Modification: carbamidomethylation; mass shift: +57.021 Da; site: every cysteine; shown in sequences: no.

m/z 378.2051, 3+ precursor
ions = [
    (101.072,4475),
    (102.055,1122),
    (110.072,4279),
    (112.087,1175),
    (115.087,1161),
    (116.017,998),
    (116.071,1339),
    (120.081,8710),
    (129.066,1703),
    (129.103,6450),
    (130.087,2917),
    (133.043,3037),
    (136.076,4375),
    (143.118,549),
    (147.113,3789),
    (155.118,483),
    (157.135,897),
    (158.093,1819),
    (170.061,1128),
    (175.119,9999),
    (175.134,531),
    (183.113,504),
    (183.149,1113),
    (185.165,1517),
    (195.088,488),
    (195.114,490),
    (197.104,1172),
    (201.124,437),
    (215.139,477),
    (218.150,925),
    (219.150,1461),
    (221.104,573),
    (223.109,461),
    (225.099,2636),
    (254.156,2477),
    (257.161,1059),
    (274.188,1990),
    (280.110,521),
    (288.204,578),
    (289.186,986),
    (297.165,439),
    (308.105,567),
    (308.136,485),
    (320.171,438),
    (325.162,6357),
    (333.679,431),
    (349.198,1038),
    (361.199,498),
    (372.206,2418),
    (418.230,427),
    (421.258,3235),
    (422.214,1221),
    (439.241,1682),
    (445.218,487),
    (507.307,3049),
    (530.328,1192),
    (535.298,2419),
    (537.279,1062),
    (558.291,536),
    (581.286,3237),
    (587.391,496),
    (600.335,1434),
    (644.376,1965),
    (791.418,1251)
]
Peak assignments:
- y1 +R, 175.119
- y2 +V, 274.188
- y3 +F, 421.258
- y4 +C, 581.286
- y6 +PI, 791.418
- b4, 439.241
- y2-NH3, 257.161
- b3-NH3, 325.162
- b4-NH3, 422.214
- b5-NH3, 535.298
- a1, 101.072
- a2, 158.093
- prec-H2O³⁺, 372.206
- internal CF-CO, 280.110
- internal CF, 308.105
- imm(R-NH3), 112.087
- imm(F), 120.081
- imm(C(cam)), 133.043
Leading candidate: QGRPICFVR
How sure: firm
Alternative assignments: none found
Theoretical neutral mass: 1131.5971 Da
Mass error: -3.2 ppm
Intensity explained: 47%
Backbone bonds with an ion: 6 of 8
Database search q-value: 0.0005
Source protein: CRAL/TRIO domain-containing protein (NCU06877, V5IM77)
Protein positions: 406-414
Neutral mass: 1131.593 Da

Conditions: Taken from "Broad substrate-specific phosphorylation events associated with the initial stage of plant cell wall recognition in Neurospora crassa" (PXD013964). The sample originates from Neurospora crassa. Recorded for this sample: strain: FGSC 2489; genotype: wild type; medium: Vogel's salts, pre-grown on 2% sucrose; treatment: D-galacturonic acid + L-rhamnose; dose: 1 mM each; time: 2 minute. The digesting enzyme was trypsin. Data acquired on Q Exactive.